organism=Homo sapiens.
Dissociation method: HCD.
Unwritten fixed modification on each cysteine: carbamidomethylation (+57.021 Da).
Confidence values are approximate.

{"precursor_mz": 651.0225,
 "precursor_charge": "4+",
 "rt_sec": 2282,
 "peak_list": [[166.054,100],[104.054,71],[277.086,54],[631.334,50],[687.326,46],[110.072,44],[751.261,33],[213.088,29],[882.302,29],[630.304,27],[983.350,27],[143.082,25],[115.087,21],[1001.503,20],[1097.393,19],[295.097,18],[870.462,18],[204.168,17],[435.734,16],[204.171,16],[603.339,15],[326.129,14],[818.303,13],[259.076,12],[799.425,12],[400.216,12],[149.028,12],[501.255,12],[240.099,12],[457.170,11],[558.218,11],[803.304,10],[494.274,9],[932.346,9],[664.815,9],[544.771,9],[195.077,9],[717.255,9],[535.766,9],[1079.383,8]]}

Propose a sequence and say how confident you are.
  AALTHHPAAMSNGNMNTMGHMMEM[Oxidation], probability 99%

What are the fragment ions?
{"166.054": "y1 +M[Oxidation]", "295.097": "y2 +E", "751.261": "y6", "882.302": "y7 +M", "983.350": "y8 +T", "1097.393": "y9 +N", "143.082": "b2 +AA", "494.274": "b5 +LTH", "631.334": "b6 +H", "799.425": "b8 +PA", "400.216": "b8++", "870.462": "b9 +A", "435.734": "b9++", "1001.503": "b10 +M", "501.255": "b10++", "544.771": "b11++ +S", "630.304": "b13++ +NG", "687.326": "b14++ +N", "277.086": "y2-H2O", "818.303": "y7-CH4SO", "1079.383": "y9-H2O", "535.766": "b11-H2O++", "115.087": "a2", "603.339": "a6", "326.129": "internal-MGH", "457.170": "internal-MGHM", "104.054": "imm. M", "110.072": "imm. H"}

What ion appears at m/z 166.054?
You are looking at y1 at m/z 166.054, which corresponds to the last residue (M), charge 1+.